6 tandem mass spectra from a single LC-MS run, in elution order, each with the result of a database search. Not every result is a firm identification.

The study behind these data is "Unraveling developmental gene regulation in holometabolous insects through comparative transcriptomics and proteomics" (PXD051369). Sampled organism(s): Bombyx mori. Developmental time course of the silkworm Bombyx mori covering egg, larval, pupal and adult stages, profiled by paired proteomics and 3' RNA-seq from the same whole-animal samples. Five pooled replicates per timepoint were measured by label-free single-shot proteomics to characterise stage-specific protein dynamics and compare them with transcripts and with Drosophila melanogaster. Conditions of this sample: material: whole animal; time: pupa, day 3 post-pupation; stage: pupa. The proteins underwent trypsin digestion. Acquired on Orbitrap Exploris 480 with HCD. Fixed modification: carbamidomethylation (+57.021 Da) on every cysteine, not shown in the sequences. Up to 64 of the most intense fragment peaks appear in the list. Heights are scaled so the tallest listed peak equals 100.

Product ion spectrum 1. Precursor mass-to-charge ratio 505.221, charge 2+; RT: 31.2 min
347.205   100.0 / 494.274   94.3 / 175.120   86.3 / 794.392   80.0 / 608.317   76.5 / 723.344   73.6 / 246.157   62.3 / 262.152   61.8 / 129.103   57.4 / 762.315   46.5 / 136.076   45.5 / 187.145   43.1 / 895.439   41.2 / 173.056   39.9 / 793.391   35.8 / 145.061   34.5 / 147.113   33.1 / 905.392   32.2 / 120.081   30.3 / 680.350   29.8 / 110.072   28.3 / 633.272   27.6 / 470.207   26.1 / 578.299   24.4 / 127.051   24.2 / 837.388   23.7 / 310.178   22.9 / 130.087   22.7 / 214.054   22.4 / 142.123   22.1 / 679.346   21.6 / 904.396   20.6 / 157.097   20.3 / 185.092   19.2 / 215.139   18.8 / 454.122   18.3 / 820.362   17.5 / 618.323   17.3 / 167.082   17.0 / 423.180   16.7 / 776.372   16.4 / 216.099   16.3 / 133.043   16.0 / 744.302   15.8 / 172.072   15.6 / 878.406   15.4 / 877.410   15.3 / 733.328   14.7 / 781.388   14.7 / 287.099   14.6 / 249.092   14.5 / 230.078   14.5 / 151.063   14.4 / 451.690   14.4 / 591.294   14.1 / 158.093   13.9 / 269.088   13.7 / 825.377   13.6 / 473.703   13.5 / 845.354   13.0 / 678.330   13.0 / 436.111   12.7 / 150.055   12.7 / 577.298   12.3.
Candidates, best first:
  N(deam)GNDNFTAR [95%]
Mods: deamidation on N1; Molecular formula: C40H60N14O17; Intensity explained: 37%; Backbone bonds with an ion: 7 of 8; Residues whose order the peaks leave open: N1-G2
Fragment matches:
* 175.120 = y1
* 246.157 = y2
* 347.205 = y3
* 494.274 = y4
* 608.317 = y5
* 723.344 = y6
* 837.388 = y7
* 173.056 = b2
* 287.099 = b3
* 158.093 = y1-17
* 591.294 = y5-17
* 820.362 = y7-17
* 269.088 = b3-18
* 145.061 = a2
* 120.081 = imm F

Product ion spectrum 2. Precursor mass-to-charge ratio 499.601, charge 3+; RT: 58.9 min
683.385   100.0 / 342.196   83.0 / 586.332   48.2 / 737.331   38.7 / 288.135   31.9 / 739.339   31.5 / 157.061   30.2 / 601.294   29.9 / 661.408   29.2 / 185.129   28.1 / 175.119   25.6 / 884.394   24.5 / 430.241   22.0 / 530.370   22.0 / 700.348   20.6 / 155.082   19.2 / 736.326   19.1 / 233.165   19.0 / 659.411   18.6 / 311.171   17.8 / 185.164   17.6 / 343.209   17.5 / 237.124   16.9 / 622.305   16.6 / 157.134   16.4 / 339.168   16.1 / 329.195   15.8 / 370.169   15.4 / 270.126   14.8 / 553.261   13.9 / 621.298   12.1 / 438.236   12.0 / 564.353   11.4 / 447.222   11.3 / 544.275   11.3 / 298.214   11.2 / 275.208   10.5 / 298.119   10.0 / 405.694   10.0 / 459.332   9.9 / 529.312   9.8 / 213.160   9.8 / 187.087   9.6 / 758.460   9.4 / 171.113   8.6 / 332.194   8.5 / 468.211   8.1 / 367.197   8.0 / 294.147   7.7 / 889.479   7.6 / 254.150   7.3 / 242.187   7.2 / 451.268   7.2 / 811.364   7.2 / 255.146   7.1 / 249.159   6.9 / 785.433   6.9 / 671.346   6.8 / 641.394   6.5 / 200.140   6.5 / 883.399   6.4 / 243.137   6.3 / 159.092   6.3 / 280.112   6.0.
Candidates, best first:
  PARPSDDPPLYLR [90%]
Mods: none; Molecular formula: C67H105N19O20; Intensity explained: 12%; Backbone bonds with an ion: 6 of 12; Residues whose order the peaks leave open: P1-S5, Y11-L12
Fragment matches:
* 175.119 = y1
* 451.268 = y3
* 564.353 = y4
* 661.408 = y5
* 758.460 = y6
* 255.146 = b5^2
* 739.339 = b7
* 370.169 = b7^2

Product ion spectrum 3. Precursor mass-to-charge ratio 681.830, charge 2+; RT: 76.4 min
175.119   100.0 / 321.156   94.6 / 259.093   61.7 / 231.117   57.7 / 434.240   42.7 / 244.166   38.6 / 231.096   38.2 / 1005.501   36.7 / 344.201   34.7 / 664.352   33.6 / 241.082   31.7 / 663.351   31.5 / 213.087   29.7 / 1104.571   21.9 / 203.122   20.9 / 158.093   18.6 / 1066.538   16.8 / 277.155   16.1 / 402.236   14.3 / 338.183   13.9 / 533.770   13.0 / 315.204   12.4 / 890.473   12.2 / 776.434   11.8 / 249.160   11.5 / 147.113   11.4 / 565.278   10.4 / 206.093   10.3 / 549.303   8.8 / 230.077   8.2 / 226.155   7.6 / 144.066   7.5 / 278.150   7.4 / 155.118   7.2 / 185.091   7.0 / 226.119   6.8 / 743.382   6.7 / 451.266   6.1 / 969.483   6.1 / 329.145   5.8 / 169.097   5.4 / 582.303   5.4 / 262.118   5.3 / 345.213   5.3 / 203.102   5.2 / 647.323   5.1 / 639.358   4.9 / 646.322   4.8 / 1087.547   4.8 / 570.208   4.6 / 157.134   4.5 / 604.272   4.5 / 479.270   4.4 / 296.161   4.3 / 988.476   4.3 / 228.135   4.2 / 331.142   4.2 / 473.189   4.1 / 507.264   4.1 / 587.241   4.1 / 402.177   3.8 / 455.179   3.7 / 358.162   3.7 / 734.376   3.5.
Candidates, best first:
  (ac)-SEVDNINFSAPK [75%]
  other [25%]
Fragment matches:
* 147.113 = y1
* 244.166 = y2
* 315.204 = y3
* 402.236 = y4
* 549.303 = y5
* 663.351 = y6
* 776.434 = y7
* 890.473 = y8
* 1005.501 = y9
* 1104.571 = y10
* 259.093 = b2
* 358.162 = b3
* 473.189 = b4
* 226.155 = y2-18
* 646.322 = y6-17
* 988.476 = y9-17
* 1087.547 = y10-17
* 241.082 = b2-18
* 455.179 = b4-18
* 570.208 = b5-17
* 231.096 = a2
* 329.145 = int VDN

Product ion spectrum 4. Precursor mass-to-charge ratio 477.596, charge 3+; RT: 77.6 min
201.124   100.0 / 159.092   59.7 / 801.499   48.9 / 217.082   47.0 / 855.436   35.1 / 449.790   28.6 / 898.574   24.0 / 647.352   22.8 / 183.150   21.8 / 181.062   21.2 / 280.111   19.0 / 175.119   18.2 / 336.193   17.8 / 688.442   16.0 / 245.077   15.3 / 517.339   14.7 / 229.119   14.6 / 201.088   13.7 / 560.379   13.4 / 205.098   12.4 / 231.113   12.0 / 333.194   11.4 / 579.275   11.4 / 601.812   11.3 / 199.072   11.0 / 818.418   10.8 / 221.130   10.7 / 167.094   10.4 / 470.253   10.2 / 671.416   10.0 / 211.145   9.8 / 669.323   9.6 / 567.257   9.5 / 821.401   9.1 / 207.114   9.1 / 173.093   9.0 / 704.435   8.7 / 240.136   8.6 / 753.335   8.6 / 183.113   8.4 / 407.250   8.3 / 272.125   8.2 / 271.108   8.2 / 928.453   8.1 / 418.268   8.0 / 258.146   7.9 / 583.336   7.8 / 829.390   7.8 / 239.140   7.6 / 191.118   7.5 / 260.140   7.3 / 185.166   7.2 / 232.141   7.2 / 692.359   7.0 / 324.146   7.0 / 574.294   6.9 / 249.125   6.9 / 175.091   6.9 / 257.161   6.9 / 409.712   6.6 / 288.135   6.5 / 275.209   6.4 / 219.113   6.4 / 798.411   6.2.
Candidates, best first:
  DEWTPIQTALKK via the M+1 peak [80%]
  other [20%]
Fragment matches:
* 275.209 = y2
* 560.379 = y5
* 688.442 = y6
* 898.574 = y8
* 449.790 = y8^2
* 245.077 = b2
* 671.416 = y6-17
* 217.082 = a2
* 159.092 = imm W

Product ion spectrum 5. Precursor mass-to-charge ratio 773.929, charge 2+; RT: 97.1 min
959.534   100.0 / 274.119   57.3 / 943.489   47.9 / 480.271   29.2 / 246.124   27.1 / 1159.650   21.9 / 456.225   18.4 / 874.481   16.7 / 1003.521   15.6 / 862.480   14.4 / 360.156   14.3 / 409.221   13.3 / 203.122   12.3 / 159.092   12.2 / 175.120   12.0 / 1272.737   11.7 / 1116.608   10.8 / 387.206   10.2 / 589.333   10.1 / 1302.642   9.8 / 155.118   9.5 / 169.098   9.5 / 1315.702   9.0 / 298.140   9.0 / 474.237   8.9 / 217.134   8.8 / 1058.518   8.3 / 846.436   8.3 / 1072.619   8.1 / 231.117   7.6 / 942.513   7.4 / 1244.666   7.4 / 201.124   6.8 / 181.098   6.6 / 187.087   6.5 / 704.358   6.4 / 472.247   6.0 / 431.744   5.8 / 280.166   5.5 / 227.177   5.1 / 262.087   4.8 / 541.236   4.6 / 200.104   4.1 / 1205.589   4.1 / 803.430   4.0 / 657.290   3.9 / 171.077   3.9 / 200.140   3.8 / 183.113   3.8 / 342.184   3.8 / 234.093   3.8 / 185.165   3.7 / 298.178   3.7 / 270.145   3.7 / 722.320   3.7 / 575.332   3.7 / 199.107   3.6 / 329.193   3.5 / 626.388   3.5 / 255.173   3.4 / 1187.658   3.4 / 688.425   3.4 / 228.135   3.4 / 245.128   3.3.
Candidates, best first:
  SWLSLPPLKDAYR via the M+1 peak [99%]
Mods: none; Molecular formula: C73H112N18O19; Intensity explained: 53%; Backbone bonds with an ion: 7 of 12; Residues whose order the peaks leave open: S1-W2, P7-D10, A11-Y12
Fragment matches:
* 175.120 = y1
* 409.221 = y3
* 862.480 = y7
* 431.744 = y7^2
* 959.534 = y8
* 480.271 = y8^2
* 1072.619 = y9
* 1159.650 = y10
* 1272.737 = y11
* 274.119 = b2
* 387.206 = b3
* 474.237 = b4
* 942.513 = y8-17
* 456.225 = b4-18
* 246.124 = a2
* 183.113 = int LS-18
* 201.124 = int LS
* 280.166 = int SLP-18
* 298.178 = int SLP
* 159.092 = imm W

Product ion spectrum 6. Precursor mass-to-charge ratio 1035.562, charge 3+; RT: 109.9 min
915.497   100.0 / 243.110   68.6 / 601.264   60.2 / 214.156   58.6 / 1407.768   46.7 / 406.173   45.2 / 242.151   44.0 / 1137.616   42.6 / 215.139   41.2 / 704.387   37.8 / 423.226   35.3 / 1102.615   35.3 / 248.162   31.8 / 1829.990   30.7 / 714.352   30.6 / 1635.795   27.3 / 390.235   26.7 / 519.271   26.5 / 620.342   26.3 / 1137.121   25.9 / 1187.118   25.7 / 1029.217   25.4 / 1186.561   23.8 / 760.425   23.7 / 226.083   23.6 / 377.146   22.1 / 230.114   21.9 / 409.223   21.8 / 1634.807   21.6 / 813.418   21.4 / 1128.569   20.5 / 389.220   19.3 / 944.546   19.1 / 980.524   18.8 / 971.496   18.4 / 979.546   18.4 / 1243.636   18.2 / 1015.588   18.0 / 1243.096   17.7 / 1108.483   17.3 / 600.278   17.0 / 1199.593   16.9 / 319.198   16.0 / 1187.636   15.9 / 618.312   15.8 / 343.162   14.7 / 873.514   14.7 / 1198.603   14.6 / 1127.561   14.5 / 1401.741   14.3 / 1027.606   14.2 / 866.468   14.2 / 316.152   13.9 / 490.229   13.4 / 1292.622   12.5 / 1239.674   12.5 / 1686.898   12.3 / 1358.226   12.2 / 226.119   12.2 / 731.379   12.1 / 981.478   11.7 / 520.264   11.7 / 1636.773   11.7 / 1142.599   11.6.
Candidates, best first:
  QLFNDLVSEVKPPIDPAHSAAIAAVEAATK via the M+2 peak [99%]
Mods: none; Molecular formula: C139H224N36O44; Intensity explained: 60%; Backbone bonds with an ion: 16 of 29; Residues whose order the peaks leave open: Q1-L2, N4-L6, S8-V10, P12-D15, P16-A17, A23-E26, T29-K30
Fragment matches:
* 248.162 = y2
* 319.198 = y3
* 390.235 = y4
* 760.425 = y8
* 873.514 = y9
* 944.546 = y10
* 1015.588 = y11
* 1102.615 = y12
* 1239.674 = y13
* 620.342 = y13^2
* 1407.768 = y15
* 704.387 = y15^2
* 1829.990 = y19
* 915.497 = y19^2
* 979.546 = y20^2
* 1137.121 = y23^2
* 242.151 = b2
* 389.220 = b3
* 731.379 = b6
* 600.278 = b5-18
* 601.264 = b5-17
* 714.352 = b6-17
* 813.418 = b7-17
* 1128.569 = b10-17
* 214.156 = a2
* 1029.217 = p-17^3
* 230.114 = int SAA
* 316.152 = int VSE
* 343.162 = int NDL
* 377.146 = int FND
* 423.226 = int PPID
* 490.229 = int LFND
* 1137.616 = y23^2 iso1